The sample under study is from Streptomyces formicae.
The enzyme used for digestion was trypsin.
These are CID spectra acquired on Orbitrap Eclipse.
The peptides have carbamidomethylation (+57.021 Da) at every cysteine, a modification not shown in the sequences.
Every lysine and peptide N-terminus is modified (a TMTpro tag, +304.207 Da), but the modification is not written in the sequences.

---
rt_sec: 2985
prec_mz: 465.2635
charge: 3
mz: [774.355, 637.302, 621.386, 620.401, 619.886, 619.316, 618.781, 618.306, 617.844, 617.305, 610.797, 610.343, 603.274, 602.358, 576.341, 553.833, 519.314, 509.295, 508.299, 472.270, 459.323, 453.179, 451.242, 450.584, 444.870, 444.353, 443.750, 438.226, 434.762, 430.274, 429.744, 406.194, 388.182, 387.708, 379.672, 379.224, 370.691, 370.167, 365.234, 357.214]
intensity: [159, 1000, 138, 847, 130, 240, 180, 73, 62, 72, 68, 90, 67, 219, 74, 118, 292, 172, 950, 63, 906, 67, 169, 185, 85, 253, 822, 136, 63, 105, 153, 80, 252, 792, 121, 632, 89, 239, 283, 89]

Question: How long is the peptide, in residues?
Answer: Number of residues: 9.

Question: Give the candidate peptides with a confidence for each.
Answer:
* TLTHEGYLR [0.99]

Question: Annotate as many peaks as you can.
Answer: b4++ (379.224), y6++ (387.708), b5-H2O++ (434.762), y7++ (438.226), b5++ (443.750), b6++ (472.270), y4 (508.299), y4 13C (509.295), b8++ (610.343), y5-H2O (619.316), b3 (620.401)

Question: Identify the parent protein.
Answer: Glycerol operon regulatory protein (KY5_4014c, A0A291QBM9), residues 78 to 86 (shared; other genes: 1).